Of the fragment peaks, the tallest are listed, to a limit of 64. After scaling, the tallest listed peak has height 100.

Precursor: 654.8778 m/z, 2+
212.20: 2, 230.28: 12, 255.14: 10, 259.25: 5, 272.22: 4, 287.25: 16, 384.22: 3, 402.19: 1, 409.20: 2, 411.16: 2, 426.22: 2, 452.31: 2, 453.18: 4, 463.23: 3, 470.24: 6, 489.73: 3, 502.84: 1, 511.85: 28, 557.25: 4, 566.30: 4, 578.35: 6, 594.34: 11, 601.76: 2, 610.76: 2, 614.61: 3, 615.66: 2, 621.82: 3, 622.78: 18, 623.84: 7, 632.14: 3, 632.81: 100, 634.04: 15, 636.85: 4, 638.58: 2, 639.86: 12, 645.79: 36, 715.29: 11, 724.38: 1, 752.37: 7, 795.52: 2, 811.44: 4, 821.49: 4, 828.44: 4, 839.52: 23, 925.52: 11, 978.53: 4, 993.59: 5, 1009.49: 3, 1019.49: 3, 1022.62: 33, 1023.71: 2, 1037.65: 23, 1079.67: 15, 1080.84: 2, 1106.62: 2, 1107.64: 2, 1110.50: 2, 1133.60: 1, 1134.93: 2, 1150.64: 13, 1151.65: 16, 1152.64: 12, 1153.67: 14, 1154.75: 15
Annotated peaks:
- y2-NH3, 255.14
- a1, 259.25
- y2, 272.22
- b1, 287.25
- b2, 384.22
- y4, 470.24
- y10++, 511.85
- y5, 557.25
- a4, 566.30
- b4, 594.34
- parent-H2O++, 645.79
- y7, 715.29
- b6, 752.37
- b7-H2O, 821.49
- y8, 828.44
- b7, 839.52
- y9, 925.52
- b9-H2O, 1019.49
- y10, 1022.62
- y10 isotope, 1023.71
- b9, 1037.65
Peptide matches:
1. [TMT6plex]-GPPLGTSPTPR [0.99]
Mods: a TMT 6/10/11-plex tag on the N-terminus
Formula: C55[13C]4H98N15[15N]O17
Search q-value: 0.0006
Source protein: Alpha-1,4 glucan phosphorylase (PAPYR_3115, A0ABQ8UUU0)
Residues: 27-37
Protein's organism: Paratrimastix pyriformis

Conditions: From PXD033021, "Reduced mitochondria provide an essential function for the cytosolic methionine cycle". Sample source (organism): Paratrimastix pyriformis. The sample: material: cells; tmt channels: differential centrifugation subcellular fractions (LOPIT). Digestion enzyme: trypsin. These are CID spectra acquired on Orbitrap Fusion. Fragment m/z values are accurate only to about 0.5.